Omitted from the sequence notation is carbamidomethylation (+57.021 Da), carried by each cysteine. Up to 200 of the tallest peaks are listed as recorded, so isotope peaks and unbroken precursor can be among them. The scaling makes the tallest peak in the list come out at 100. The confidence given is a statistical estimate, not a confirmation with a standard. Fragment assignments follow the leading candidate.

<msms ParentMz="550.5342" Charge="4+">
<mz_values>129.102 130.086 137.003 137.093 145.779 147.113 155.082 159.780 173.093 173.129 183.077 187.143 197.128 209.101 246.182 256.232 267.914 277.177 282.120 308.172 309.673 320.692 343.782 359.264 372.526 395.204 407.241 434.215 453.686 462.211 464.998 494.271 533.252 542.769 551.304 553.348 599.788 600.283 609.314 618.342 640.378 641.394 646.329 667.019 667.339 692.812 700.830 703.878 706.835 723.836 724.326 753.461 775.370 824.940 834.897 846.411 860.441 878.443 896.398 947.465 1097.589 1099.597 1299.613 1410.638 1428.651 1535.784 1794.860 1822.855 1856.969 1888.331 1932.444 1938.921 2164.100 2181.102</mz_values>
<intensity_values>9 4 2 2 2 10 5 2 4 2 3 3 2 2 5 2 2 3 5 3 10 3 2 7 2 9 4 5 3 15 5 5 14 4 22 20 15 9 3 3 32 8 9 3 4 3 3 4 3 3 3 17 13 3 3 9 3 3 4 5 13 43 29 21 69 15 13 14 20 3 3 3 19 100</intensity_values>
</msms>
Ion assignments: y1 = 147.113, y2 = 246.182, y3 = 359.264, y5 = 553.348, y5++ = 277.177, y6 = 640.378, y6++ = 320.692, y7 = 753.461, y10 = 1097.589, y13++ = 703.878, y14 = 1535.784, y15++ = 824.940, y17 = 1856.969, y19+++ = 667.019, b14++ = 723.836, y1-H2O = 129.102, y1-NH3 = 130.086, y11-NH3++ = 609.314, b2-H2O = 183.077, b5-H2O = 462.211, b6-H2O = 533.252, b7-H2O = 646.329, b8-H2O = 775.370, b9-H2O = 846.411, b10-H2O = 947.465, b11-H2O++ = 542.769, b12-H2O++ = 599.788, b13-H2O = 1299.613, b14-H2O = 1428.651, b18-H2O = 1822.855, a2 = 173.093, int. SGH = 282.120, int. GHI = 308.172, int. ISGH = 395.204, int. GHIV = 407.241
Suggested sequence: EAAAHAIEATHNTEISGHIVK
Assignment confidence: very high
Modifications: none
Elemental formula: C94H151N29O32
Backbone bonds with an ion: 12 of 20
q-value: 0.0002

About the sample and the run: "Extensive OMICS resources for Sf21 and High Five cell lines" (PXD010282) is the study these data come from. Species in the dataset: Spodoptera frugiperda and Trichoplusia ni. Recorded for this sample: strain: High Five; material: cells; extract: tryptic peptides, high pH reversed-phase prefractionated; method: MaxQuant Andromeda peak list, HCD FTMS. Protein digestion was performed with trypsin. Fragment peaks have been charge-reduced to 1+ wherever their charge could be determined.